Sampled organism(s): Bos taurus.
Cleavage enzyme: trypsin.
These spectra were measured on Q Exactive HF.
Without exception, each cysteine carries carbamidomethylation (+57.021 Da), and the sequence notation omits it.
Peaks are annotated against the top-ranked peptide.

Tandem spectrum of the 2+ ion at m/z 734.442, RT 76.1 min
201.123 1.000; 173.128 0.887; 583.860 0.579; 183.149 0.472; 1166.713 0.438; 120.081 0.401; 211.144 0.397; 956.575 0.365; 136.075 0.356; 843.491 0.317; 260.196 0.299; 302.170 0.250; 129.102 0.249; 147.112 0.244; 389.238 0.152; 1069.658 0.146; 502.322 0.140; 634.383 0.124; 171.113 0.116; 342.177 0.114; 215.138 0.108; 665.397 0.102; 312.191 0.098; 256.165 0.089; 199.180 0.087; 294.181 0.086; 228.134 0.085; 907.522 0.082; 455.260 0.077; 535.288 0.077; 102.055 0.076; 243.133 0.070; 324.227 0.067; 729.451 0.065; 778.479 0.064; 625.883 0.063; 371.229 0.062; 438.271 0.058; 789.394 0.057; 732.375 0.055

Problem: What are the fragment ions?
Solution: 147.112 is y1 | 260.196 is y2 | 389.238 is y3 | 502.322 is y4 | 729.451 is y6 | 843.491 is y7 | 956.575 is y8 | 1069.658 is y9 | 1166.713 is y10 | 583.860 is y10 2+ | 634.383 is y11 2+ | 201.123 is b2 | 302.170 is b3 | 129.102 is y1-H2O | 371.229 is y3-H2O | 173.128 is a2 | 183.149 is int(PL-CO) | 211.144 is int(PL) | 215.138 is int(LT) | 228.134 is int(LN) | 243.133 is int(IE) | 294.181 is int(LTP-H2O) | 312.191 is int(LTP) | 324.227 is int(PLL) | 342.177 is int(LNN) | 438.271 is int(PLLN) | 455.260 is int(LLNN) | 665.397 is int(PLLNNI) | 102.055 is E immonium

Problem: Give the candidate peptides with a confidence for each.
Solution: SLTPLLNNIIELK (confident)